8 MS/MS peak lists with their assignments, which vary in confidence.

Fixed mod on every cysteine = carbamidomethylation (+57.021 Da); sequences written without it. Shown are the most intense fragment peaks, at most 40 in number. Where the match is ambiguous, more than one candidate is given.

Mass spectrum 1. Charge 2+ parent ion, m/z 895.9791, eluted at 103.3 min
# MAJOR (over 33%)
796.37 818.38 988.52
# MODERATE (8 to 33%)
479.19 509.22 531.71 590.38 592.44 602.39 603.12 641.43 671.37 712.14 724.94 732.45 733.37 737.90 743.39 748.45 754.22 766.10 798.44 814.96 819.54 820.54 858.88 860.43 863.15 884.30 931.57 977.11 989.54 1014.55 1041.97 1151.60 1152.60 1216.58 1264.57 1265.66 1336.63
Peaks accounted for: y5 479.19, y6 592.44, y8 818.38, y9 931.57, y10 988.52, y11 1151.60, y12 1264.57, y16++ 796.37, b9 860.43, b6-H2O 509.22, y8 isotope 819.54, y10 isotope 989.54
Top hit: SLPSAALYGIPEISSTGK (very likely, 90%)

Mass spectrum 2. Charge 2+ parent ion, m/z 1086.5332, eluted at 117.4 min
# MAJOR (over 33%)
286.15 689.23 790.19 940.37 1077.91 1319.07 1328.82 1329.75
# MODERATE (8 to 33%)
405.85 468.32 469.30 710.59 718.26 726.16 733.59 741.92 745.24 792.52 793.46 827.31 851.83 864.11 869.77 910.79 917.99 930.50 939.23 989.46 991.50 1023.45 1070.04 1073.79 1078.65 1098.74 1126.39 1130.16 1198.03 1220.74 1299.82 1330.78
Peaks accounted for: y6 790.19, y11 1328.82, b4-H2O 468.32, b4-NH3 469.30, b6-NH3 726.16, b7-NH3 827.31, precursor-H2O++ 1077.91
Top hit: QEEVEQTPLQEALNQLM(ox)R (toss-up, 60%)

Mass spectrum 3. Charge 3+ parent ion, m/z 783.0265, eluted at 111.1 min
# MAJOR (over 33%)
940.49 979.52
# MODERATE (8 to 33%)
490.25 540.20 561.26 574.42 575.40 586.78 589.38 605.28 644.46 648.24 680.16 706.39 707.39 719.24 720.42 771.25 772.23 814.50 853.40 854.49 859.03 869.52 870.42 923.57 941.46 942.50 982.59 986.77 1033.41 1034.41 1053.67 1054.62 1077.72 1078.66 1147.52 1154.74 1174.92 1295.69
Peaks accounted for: y4 490.25, y5 605.28, y6 706.39, y7 853.40, y8 940.49, y9 1053.67, y14++ 814.50, b12 1147.52, b12++ 574.42, y6 isotope 707.39, y8 isotope 941.46
Top hit: SSSGSSVQSPQDFLSFTDSDLR (very likely, 90%)

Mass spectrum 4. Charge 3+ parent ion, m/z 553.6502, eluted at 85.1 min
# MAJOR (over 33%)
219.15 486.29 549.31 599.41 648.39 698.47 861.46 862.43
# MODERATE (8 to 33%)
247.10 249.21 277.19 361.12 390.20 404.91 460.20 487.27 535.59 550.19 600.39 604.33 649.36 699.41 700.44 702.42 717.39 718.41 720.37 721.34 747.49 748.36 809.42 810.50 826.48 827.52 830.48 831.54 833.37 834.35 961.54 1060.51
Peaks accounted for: y4 486.29, y5 599.41, y6 698.47, y7 826.48, b6 720.37, b7 833.37, b8 961.54, b9 1060.51, y7-H2O++ 404.91, b6-H2O 702.42, y5 isotope 600.39, y6 isotope 699.41, y7 isotope 827.52, b7 isotope 834.35
Top hit: VKEFESLQVLPEIK (very likely, 90%)

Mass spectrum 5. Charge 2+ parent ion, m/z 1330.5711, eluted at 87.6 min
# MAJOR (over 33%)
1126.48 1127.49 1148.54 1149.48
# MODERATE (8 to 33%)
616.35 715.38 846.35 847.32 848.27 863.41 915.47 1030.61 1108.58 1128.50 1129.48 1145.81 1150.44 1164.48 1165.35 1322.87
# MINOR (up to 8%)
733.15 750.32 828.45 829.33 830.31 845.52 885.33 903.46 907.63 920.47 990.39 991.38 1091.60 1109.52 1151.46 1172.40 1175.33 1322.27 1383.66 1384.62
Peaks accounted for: y5 616.35, y6 715.38, y8 915.47, y9 1030.61, y16++ 907.63, b9 847.32, b12 1172.40, b9-H2O 829.33, b9 isotope 848.27
Top hit: ENGASESGDPLDEDDVDTVVDEQPK (very likely, 90%)

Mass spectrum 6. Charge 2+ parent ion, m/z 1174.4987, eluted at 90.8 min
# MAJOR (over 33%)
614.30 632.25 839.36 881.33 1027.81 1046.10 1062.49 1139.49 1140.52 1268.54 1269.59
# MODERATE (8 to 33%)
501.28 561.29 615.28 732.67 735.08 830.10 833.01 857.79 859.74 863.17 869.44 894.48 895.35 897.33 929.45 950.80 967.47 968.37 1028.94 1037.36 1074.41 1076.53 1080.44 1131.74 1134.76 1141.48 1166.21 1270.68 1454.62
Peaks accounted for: y5 561.29, y7 839.36, y9 967.47, y11 1139.49, y12 1268.54, y14 1454.62, b6 632.25, b8 894.48, b10 1080.44, b5-H2O 501.28, b6-H2O 614.30, b10-H2O 1062.49, b8 isotope 895.35, y11 isotope 1140.52
Top hit: NSESTLFDSVEGDGAMM(ox)EEGVK (toss-up, 55%); or NSESTLFDSVEGDGAM(ox)MEEGVK (long shot, 35%)

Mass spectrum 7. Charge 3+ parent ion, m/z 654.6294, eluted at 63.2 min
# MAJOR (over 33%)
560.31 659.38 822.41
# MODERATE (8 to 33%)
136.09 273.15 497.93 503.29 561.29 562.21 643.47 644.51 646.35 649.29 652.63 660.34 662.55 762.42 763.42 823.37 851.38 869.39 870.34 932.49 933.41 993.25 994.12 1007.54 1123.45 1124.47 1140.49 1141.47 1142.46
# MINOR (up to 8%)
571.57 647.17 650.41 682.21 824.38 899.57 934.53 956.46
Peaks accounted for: y4++ 273.15, y10 1141.47, y10++ 571.57, b10++ 560.31, y9-H2O++ 497.93, a6 646.35, y10 isotope 1142.46
Top hit: NAMNQDM(ox)EIGVTPWDPK (toss-up, 60%); or NAM(ox)NQDMEIGVTPWDPK (long shot, 30%)

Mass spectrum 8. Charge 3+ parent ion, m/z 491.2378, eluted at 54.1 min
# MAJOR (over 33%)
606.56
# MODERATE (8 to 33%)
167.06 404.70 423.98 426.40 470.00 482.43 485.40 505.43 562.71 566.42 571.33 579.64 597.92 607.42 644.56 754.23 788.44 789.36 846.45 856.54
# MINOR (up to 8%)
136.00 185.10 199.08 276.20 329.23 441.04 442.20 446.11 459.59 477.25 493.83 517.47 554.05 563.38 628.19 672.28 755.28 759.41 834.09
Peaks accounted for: y2 276.20, y6 759.41, y7 846.45, y7++ 423.98, y8++ 505.43, y9++ 562.71, y10++ 606.56, b8++ 470.00, y10+++ or b7-H2O++ 404.70, precursor-H2O+++ 485.40, immonium Y 136.00
Top hit: EMSDYSLLKEEK (near certain, 99%)

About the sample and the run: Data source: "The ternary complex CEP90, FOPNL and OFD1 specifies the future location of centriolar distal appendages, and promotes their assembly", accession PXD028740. Organism(s): Homo sapiens. Experimental condition: strain: HEK293 Flp-In T-REx; material: centrosome-nucleus complexes; extract: streptavidin pull-down (BioID). Cleaved with trypsin. Instrument and fragmentation method: Orbitrap Fusion, CID. Expect fragment mass errors of up to 0.5 m/z.